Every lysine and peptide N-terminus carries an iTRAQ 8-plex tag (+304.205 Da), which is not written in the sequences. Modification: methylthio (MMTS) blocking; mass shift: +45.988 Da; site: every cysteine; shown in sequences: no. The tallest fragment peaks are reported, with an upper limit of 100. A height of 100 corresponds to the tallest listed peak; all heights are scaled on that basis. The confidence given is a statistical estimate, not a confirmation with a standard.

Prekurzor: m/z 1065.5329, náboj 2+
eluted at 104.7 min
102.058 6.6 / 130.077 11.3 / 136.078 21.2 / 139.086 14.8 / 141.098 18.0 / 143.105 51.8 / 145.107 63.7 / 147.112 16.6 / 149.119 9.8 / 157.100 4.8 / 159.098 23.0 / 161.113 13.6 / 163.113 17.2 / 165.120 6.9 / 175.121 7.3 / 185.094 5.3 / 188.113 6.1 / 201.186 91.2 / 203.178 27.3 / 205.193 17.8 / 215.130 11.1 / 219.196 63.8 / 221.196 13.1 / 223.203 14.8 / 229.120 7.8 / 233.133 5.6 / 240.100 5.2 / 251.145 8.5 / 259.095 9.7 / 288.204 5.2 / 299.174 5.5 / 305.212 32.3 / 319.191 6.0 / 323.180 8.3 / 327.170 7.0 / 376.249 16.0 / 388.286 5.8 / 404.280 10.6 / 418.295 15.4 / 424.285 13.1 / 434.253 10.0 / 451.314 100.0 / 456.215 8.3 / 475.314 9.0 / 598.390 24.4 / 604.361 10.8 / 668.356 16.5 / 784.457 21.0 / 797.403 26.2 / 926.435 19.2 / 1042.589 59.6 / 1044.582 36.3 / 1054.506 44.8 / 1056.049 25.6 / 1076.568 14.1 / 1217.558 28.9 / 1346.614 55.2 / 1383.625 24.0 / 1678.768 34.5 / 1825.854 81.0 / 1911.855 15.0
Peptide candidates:
1. FSEEEQYEWFK	high, 99%
Elemental formula: C86[13C]14H140N20[15N]2O29 | Precursor error: -2.6 ppm | Intensity explained: 33% | Backbone bonds with an ion: 9 of 10 | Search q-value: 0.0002
Ion assignments: 136.078 (imm. Y); 305.212 (whole tag); 424.285 (a1); 451.314 (y1); 598.390 (y2); 668.356 (b3); 784.457 (y3); 797.403 (b4); 926.435 (b5); 1054.506 (b6); 1076.568 (y5); 1217.558 (b7); 1346.614 (b8); 1678.768 (y10)

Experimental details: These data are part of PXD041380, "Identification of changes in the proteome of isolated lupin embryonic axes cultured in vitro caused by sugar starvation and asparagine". The study's record names Lupinus albus and Lupinus mutabilis. Sample details: material: embryonic axes; time: 96 h in vitro culture; medium: Heller medium. The protease used was trypsin. Instrument used: Q Exactive.